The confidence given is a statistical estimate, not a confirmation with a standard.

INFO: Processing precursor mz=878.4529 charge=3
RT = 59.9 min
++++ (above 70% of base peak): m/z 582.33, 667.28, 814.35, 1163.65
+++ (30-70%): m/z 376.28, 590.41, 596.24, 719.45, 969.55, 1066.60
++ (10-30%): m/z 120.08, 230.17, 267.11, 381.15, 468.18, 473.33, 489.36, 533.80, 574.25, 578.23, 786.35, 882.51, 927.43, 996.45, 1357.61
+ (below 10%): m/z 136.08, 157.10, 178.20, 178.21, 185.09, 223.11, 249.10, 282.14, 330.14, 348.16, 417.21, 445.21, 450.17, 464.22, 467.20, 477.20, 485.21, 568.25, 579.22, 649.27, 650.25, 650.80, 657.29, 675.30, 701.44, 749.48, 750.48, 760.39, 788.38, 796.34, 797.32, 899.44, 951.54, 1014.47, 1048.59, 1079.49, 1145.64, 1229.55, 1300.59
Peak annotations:
376.28 y1 +K[TMT6plex]
489.36 y2 +I
590.41 y3 +T
719.45 y4 +E
882.51 y5 +Y
969.55 y6 +S
1066.60 y7 +P
533.80 y7++
1163.65 y8 +P
582.33 y8++
267.11 b2 +[Acetyl]-SH
381.15 b3 +N
468.18 b4 +S
596.24 b5 +Q
667.28 b6 +A
814.35 b7 +F
927.43 b8 +L
464.22 b8++
1014.47 b9 +S
1229.55 b11 +TN
1300.59 b12 +A
650.80 b12++
1357.61 b13 +G
701.44 y4-H2O
951.54 y6-H2O
1048.59 y7-H2O
1145.64 y8-H2O
249.10 b2-H2O
450.17 b4-H2O
578.23 b5-H2O
579.22 b5-NH3
649.27 b6-H2O
650.25 b6-NH3
796.34 b7-H2O
797.32 b7-NH3
996.45 b9-H2O
568.25 a5
786.35 a7
899.44 a8
157.10 int(PS-CO)
185.09 int(PS)
282.14 int(PPS)
330.14 int(PSY-H2O)
348.16 int(PSY)
445.21 int(PPSY)
467.20 int(HNSQ)
477.20 int(PSYE)
574.25 int(PPSYE)
675.30 int(PPSYET)
120.08 imm. F
136.08 imm. Y
230.17 tag ion
Possible sequences:
1. [Acetyl]-SHNSQAFLSTNAGLPPSYETIK[TMT6plex], near certain
Modifications: acetylation on the N-terminus and a TMT 6/10/11-plex tag on K22
Molecular formula: C114[13C]4H182N29[15N]O38
Calculated mass: 2632.3336 Da
Precursor mass error: +1.2 ppm
Matched intensity: 93%
Bond coverage: 19 of 21
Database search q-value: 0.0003
Order not shown by the fragments: S1-H2, T10-N11

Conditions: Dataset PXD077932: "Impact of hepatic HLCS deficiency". The sample was obtained from Mus musculus. Experimental condition: run type: fraction series; material: liver; genotype: Hlcs floxed; time: 24 h fasted; tmt mix: eGFP-injected control and iCre-injected Hlcs liver knockout; fraction: 14. The digesting enzyme was trypsin. Fragmentation: HCD; instrument: Orbitrap Fusion Lumos.